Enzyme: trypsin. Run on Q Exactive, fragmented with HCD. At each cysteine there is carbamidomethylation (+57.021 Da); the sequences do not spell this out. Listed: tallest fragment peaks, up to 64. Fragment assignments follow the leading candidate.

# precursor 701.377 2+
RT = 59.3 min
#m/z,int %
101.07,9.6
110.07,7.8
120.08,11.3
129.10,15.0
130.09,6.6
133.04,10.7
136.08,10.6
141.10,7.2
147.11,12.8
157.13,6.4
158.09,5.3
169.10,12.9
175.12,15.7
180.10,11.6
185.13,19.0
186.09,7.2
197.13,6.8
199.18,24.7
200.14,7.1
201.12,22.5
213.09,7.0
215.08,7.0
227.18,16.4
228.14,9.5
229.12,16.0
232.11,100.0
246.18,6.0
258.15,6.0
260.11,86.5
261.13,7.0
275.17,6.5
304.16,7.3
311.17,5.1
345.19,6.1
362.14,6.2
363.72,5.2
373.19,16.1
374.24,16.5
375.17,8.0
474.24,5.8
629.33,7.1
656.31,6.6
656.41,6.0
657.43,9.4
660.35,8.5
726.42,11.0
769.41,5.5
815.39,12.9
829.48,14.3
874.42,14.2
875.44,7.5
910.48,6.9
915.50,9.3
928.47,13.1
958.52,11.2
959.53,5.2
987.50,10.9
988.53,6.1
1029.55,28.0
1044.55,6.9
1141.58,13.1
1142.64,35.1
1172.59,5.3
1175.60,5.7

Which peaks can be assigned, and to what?
y_1+	147.11
y_2+	275.17
y_3+	374.24
y_6+	657.43
y_8+	829.48
y_9+	958.52
y_10+	1029.55
y_11+	1142.64
b_2+	260.11
b_3+	373.19
y_1-H2O+	129.10
y_1-NH3+	130.09
y_2-NH3+	258.15
a_1+	133.04
a_2+	232.11
a_3+	345.19
IA-CO internal	157.13
IA internal	185.13
VQ-CO internal	200.14
DL-CO internal	201.12
VQ internal	228.14
DL internal	229.12
imm(Q)	101.07

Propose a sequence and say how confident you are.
{"CVIAEGDLGIVQK": "99%"}

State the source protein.
3'(2'),5'-bisphosphate nucleotidase 1 (Bpnt1, Q9Z0S1), residues 28 to 40.

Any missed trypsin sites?
None were missed.